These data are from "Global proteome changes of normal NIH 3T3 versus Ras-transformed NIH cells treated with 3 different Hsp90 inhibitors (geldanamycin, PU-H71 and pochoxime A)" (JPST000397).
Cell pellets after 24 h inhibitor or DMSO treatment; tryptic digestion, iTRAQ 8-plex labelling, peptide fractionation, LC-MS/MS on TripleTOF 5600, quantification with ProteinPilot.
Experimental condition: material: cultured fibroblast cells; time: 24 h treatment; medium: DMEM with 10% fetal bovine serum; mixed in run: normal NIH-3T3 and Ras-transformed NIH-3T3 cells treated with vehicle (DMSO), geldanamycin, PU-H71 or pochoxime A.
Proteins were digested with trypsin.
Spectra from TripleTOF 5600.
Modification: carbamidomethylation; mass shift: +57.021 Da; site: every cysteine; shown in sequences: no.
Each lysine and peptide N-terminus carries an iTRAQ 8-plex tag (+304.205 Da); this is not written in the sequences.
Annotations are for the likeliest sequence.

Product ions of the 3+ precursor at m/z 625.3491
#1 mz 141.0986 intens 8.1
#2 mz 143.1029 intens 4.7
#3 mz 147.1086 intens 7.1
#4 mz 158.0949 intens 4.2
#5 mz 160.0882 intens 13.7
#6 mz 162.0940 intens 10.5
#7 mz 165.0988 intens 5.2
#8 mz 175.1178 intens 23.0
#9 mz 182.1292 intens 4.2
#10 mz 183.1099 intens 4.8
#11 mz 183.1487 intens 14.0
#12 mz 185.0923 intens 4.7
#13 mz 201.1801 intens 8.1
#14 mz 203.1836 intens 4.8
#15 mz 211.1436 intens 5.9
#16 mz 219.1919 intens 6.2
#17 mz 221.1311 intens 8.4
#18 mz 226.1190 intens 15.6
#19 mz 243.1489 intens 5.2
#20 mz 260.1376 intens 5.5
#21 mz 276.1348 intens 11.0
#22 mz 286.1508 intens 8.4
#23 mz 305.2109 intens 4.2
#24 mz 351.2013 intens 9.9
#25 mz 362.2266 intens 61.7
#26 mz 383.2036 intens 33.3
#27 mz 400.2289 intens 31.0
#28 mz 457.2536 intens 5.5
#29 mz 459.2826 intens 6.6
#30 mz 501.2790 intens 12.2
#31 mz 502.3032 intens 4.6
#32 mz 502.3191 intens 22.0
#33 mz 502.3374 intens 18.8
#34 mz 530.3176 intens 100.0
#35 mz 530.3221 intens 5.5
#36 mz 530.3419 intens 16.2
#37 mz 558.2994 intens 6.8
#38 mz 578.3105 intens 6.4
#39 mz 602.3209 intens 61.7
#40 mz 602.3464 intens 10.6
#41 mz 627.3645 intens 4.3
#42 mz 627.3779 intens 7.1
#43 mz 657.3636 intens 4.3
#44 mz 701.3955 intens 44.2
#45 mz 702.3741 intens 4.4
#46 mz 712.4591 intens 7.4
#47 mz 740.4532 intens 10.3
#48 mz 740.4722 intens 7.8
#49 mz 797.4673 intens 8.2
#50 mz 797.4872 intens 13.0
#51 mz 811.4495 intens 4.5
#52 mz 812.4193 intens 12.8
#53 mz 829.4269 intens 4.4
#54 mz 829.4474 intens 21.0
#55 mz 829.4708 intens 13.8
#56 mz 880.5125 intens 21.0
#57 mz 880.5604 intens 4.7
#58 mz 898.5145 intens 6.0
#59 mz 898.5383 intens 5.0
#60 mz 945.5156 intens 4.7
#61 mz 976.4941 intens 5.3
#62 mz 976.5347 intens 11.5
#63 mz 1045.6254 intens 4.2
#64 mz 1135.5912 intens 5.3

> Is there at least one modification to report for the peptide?
None.

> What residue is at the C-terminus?
Residue: arginine (R).

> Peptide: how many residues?
15 residues.

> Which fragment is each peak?
y1-17 158.0949, y1 175.1178, internal PL-28 183.1487, internal PL 211.1436, internal PQ 226.1190, internal FQ 276.1348, y2-17 286.1508, intact tag 305.2109, y6(2+) 351.2013, y3-17 383.2036, y3 400.2289, b2 459.2826, y4 501.2790, a3 502.3374, b3 530.3221, y5 602.3209, b4 627.3779, y6 701.3955, b5 740.4532, b6 797.4872, y7-18 811.4495, y7-17 812.4193, y7 829.4474, b7-18 880.5125, b7 898.5383, y8 976.5347

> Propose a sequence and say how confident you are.
GPAPLGTFQVTTPQR
Assignment confidence: almost certain

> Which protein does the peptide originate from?
Delta(14)-sterol reductase LBR (Lbr, Q3U9G9), residues 201 to 215.

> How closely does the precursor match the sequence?
Error -5.9 ppm vs. calculated m/z 625.3528.